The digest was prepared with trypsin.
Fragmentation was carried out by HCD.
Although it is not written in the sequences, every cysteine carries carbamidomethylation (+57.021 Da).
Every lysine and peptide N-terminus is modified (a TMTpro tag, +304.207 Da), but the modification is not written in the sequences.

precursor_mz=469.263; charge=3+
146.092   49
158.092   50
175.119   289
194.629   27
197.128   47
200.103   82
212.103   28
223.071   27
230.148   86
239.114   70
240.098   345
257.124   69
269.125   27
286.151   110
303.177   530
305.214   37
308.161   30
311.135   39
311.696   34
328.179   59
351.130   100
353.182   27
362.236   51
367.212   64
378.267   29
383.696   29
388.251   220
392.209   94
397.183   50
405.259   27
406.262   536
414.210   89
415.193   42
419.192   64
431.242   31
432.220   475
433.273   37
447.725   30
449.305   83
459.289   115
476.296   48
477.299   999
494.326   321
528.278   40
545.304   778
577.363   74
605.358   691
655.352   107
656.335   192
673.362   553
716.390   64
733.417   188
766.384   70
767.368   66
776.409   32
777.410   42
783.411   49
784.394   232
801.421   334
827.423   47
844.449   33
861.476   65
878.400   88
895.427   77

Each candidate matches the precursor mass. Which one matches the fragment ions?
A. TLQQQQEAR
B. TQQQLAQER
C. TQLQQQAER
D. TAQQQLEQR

Answer D: TAQQQLEQR. b and y ions matched to peaks: 2 for A, 3 for B, 2 for C and 11 for D.

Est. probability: 99%
Assigned peaks: y1 +R 175.119, y2 +Q 303.177, y3 +E 432.220, y4 +L 545.304, y5 +Q 673.362, y6 +Q 801.421, b1 +T 406.262, b2 +A 477.299, b3 +Q 605.358, b4 +Q 733.417, b5 +Q 861.476, y1-NH3 158.092, y2-NH3 286.151, y3-H2O 414.210, y3-NH3 415.193, y4-NH3 528.278, y5-H2O 655.352, y5-NH3 656.335, y5-H2O 2+ 328.179, y6-H2O 783.411, y6-NH3 784.394, y6-H2O 2+ 392.209, b2-H2O 459.289, b4-NH3 716.390, b5-NH3 844.449, a1 378.267, a2 449.305, a3 577.363, int(AQ) 200.103, int(QQ) 257.124, cleaved tag 305.214